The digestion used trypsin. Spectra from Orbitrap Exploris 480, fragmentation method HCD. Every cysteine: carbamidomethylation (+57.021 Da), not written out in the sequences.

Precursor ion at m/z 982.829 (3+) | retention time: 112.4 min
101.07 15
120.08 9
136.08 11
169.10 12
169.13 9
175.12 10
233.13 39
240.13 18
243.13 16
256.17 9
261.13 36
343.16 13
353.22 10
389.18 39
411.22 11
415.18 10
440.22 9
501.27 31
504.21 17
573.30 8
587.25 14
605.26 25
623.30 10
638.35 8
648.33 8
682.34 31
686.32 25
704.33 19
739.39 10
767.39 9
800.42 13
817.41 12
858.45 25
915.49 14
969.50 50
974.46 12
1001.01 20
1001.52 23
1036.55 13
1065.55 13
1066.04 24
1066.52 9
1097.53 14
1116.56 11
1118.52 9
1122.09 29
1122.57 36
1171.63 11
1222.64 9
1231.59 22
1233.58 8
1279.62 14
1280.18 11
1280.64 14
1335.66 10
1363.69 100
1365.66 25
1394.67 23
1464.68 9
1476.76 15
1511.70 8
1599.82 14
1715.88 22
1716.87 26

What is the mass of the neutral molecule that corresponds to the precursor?
Evaluating 3 × (m/z − 1.00728) gives 2945.465 Da.

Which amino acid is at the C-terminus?
Residue: lysine (K).

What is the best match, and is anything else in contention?
M[Oxidation]LQDTVLEGDLPAALPTEGSLRPDTYK
Probability correct: 0.99
Competing matches: n/a

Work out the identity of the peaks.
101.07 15 imm. Q
120.08 9 ?
136.08 11 imm. Y
169.10 12 PA internal
169.13 9 ?
175.12 10 ?
233.13 39 a2+
240.13 18 PAA internal
243.13 16 LE internal
256.17 9 AAL internal
261.13 36 b2+
343.16 13 ?
353.22 10 LPAA internal
389.18 39 b3+
411.22 11 y3+
415.18 10 LEGD internal
440.22 9 b4-CH4SO+
501.27 31 ?
504.21 17 b4+
573.30 8 ?
587.25 14 b5-H2O+
605.26 25 b5+
623.30 10 y5+
638.35 8 ?
648.33 8 ?
682.34 31 y12++
686.32 25 b6-H2O+
704.33 19 b6+
739.39 10 ?
767.39 9 ?
800.42 13 ?
817.41 12 b7+
858.45 25 y16++
915.49 14 ?
969.50 50 ?
974.46 12 ?
1001.01 20 y19++
1001.52 23 ?
1036.55 13 y9+
1065.55 13 y20++
1066.04 24 y20++ iso1
1066.52 9 ?
1097.53 14 ?
1116.56 11 ?
1118.52 9 b10+
1122.09 29 y21++
1122.57 36 ?
1171.63 11 y22++
1222.64 9 ?
1231.59 22 b11+
1233.58 8 ?
1279.62 14 ?
1280.18 11 ?
1280.64 14 ?
1335.66 10 ?
1363.69 100 y12+
1365.66 25 ?
1394.67 23 ?
1464.68 9 ?
1476.76 15 y13+
1511.70 8 ?
1599.82 14 ?
1715.88 22 y16+
1716.87 26 y16+ iso1

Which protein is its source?
Endolytic murein transglycosylase (pabC, Q1MJ04, Rhizobium johnstonii), residues 173 to 199; number of other genes with the same peptide: 1.

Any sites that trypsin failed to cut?
Missed cleavages: none.